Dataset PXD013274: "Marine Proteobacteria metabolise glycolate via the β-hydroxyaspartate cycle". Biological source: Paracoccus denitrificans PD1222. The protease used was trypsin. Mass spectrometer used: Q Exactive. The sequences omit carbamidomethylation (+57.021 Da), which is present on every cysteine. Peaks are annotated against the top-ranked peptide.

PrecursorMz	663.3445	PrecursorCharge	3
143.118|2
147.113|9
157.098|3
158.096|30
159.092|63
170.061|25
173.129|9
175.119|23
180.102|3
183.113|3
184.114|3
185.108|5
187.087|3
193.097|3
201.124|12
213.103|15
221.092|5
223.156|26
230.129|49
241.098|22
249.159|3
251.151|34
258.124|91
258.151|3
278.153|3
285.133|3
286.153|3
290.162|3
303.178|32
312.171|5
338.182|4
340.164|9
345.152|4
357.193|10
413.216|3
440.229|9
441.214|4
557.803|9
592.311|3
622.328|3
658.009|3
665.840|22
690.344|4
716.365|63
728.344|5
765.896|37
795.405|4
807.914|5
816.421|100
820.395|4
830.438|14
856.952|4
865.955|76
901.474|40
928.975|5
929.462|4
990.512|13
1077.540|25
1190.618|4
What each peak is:
* 175.12 = y1
* 303.18 = y2
* 830.44 = y7
* 557.80 = y10++
* 622.33 = y11++
* 665.84 = y12++
* 716.37 = y13++
* 765.90 = y14++
* 816.42 = y15++
* 865.96 = y16++
* 901.47 = y17++
* 258.12 = b2
* 357.19 = b3
* 286.15 = y2-NH3
* 807.91 = y15-NH3++
* 856.95 = y16-H2O++
* 440.23 = b4-H2O
* 230.13 = a2
* 173.13 = int(VT-CO)
* 183.11 = int(VT-H2O)
* 201.12 = int(VT)
* 159.09 = W immonium
Proposed peptide: WAVTVTSEAGRPTISEQR
ID confidence: high, 99%
Formula: C85H138N26O29 | Precursor error: -0.3 ppm | Explained intensity: 69% | Bond coverage: 11 of 17 | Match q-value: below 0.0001 | Protein's organism: Paracoccus denitrificans | Precursor neutral mass: 1987.012 Da | Residues the ladder does not order: A9-R11, P12-E16